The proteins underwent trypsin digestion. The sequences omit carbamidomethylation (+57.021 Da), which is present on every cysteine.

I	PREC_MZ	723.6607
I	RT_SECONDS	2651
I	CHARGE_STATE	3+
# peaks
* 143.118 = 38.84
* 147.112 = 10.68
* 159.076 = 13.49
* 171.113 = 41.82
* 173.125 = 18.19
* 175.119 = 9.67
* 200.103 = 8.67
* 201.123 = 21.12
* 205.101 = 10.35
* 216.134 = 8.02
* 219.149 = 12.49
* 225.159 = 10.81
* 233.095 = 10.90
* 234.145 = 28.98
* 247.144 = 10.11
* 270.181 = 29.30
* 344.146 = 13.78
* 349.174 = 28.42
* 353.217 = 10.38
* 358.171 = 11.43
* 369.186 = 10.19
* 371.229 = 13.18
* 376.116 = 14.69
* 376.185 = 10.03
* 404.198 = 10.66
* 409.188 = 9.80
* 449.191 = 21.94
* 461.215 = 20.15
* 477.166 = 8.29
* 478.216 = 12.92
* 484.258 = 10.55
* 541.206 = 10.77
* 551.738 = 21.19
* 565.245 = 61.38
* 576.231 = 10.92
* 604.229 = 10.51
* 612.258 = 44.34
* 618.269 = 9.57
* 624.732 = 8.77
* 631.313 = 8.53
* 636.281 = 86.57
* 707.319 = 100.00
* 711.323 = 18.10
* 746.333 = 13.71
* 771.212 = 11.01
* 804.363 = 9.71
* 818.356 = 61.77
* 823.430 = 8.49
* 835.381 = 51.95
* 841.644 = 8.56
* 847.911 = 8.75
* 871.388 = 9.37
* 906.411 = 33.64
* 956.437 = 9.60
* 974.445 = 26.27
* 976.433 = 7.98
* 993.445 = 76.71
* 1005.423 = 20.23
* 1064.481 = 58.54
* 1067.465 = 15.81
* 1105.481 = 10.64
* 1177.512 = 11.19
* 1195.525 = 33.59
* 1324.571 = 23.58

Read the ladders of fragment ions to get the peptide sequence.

The precursor at m/z 723.6607, charge 3+, has a neutral mass of 2167.960 Da.

y ladder as read from the C-terminus, with water plus a proton (19.018) as the base:
y1 147.112: +128.094 = K
y2 234.145: +87.033 = S
y3 349.174: +115.029 = D
y4 478.216: +129.042 = E
y5 565.245: +87.029 = S
y6 636.281: +71.036 = A
y7 707.319: +71.038 = A
y8 835.381: +128.062 = Q
y9 906.411: +71.030 = A
y10 993.445: +87.034 = S
y11 1064.481: +71.036 = A
y12 1195.525: +131.044 = M
y13 1324.571: +129.046 = E
Remainder from the last y ion to MH+: 844.40 = a stretch of undetermined residues

b ladder from the N-terminus, baseline proton = 1.007:
b2 171.113: +170.106 = maybe A + V, or G + L/I; order not shown
b3 270.181: +99.068 = V
b4 371.229: +101.048 = T
b6 631.313: +260.084 = maybe E + M; order not shown
b7 746.333: +115.020 = D
b9 974.445: +228.112 = maybe D + L/I, or E + V, or M + P; order not shown
b10 1105.481: +131.036 = M

Between the cleavages of b 746.333 and y 1324.571, by the precursor mass: 99.07 = V

Reading, N- to C-terminus: {170.106}VT{260.084}DVEMASAQAASEDSK (unresolved stretches are given as masses).

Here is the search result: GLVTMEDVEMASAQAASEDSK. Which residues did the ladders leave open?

GL accounts for the 170.106 gap (calc. 170.106).
ME accounts for the 260.084 gap (calc. 260.083).
Its calculated mass is 2167.961 Da, and the precursor gives 2167.960.

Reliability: 0.99
Peak identities: y7 707.319, y6 636.281, y10 993.445, y8-NH3 818.356, y5 565.245, y11 1064.481, y8 835.381, b2 171.113, a2 143.118, y9 906.411, y12 1195.525, b3 270.181, y2 234.145, y3 349.174, b9 974.445, y13 1324.571, internal VT 201.123, internal MED 376.116, internal EDV 344.146, b7 746.333, internal AS 159.076, b4 371.229, y4 478.216, internal ASAQ 358.171, y12-H2O 1177.512, internal TM 233.095, y1 147.112, b10 1105.481, b5-H2O 484.258, b4-H2O 353.217, internal TM-CO 205.101, y8-H2O++ 409.188, b9-H2O 956.437, y6-H2O 618.269, internal AQ 200.103, b6 631.313, internal TMED 477.166, y2-H2O 216.134, y10-NH3 976.433